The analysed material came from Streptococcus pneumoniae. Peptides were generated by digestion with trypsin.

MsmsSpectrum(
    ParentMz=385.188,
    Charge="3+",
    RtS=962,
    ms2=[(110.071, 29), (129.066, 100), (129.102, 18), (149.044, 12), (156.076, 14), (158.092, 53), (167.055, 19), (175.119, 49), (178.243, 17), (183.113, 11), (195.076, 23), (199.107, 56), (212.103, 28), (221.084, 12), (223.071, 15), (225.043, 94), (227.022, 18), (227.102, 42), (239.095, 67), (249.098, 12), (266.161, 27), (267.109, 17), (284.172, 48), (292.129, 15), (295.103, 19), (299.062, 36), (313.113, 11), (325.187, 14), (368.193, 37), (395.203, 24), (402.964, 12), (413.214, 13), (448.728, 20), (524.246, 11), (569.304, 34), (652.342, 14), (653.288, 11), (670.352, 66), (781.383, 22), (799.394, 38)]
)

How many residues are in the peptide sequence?
The peptide has 10 residues.

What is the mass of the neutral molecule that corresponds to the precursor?
Taking the proton mass 1.00728 off the m/z and then multiplying by 3 gives 1152.542 Da.

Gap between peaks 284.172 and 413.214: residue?
Difference 129.042, in line with glutamate (E) (residue mass 129.043).

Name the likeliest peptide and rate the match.
EQPETGVEHK [very high]

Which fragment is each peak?
110.071 = immonium H, 129.102 = y1-H2O, 266.161 = y2-H2O, 284.172 = y2, 395.203 = y3-H2O, 413.214 = y3, 448.728 = y8²⁺, 569.304 = y5, 652.342 = y6-H2O, 670.352 = y6, 781.383 = y7-H2O, 799.394 = y7